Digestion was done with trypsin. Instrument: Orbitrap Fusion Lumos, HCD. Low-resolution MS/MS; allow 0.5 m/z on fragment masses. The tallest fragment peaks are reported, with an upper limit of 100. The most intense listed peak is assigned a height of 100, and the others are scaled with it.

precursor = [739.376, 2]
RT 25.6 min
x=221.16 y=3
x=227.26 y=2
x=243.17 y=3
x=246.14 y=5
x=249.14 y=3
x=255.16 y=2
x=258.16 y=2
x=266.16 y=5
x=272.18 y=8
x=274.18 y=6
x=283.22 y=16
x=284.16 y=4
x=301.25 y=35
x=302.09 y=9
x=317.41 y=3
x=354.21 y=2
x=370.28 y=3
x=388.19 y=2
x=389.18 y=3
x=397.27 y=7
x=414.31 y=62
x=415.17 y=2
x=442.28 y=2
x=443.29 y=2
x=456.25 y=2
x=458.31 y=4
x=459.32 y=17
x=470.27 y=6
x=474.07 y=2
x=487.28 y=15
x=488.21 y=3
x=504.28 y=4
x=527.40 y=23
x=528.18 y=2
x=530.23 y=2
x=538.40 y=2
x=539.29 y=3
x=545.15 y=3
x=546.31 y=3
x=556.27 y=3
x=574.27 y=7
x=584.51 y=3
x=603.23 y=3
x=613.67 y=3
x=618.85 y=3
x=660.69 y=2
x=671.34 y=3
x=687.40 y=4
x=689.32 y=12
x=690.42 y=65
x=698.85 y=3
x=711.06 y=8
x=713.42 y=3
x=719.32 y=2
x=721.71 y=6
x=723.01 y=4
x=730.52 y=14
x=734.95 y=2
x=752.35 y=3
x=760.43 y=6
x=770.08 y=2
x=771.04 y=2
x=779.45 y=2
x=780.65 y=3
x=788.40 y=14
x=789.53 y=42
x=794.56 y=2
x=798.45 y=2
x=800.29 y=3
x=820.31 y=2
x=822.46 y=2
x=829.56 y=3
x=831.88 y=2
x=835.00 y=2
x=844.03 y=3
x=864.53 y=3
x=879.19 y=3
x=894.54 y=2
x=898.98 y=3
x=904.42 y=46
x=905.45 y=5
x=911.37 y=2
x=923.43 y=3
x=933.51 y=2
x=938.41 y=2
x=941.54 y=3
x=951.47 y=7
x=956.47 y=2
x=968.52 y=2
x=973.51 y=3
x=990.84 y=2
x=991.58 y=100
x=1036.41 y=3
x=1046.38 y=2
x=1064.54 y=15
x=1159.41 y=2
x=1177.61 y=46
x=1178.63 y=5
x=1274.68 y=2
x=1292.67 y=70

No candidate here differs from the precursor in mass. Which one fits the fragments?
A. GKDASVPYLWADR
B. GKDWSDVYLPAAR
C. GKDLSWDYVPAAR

B, that is, GKDWSDVYLPAAR.

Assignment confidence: 99%
Explained peaks: {"y2": 246.14, "b3-H2O": 283.22, "b3": 301.25, "y4-NH3": 397.27, "y4": 414.31, "y4 13C": 415.17, "a4": 459.32, "b4-NH3": 470.27, "b4": 487.28, "b4 13C": 488.21, "y5": 527.40, "b5-H2O": 556.27, "b5": 574.27, "b6-H2O": 671.34, "b6": 689.32, "y6": 690.42, "p-H2O 2+": 730.52, "a7": 760.43, "b7": 788.40, "y7": 789.53, "y8": 904.42, "y8 13C": 905.45, "a8": 923.43, "b8-H2O": 933.51, "b8": 951.47, "y9-H2O": 973.51, "y9": 991.58, "b9": 1064.54, "y10": 1177.61, "y10 13C": 1178.63, "y11-H2O": 1274.68, "y11": 1292.67}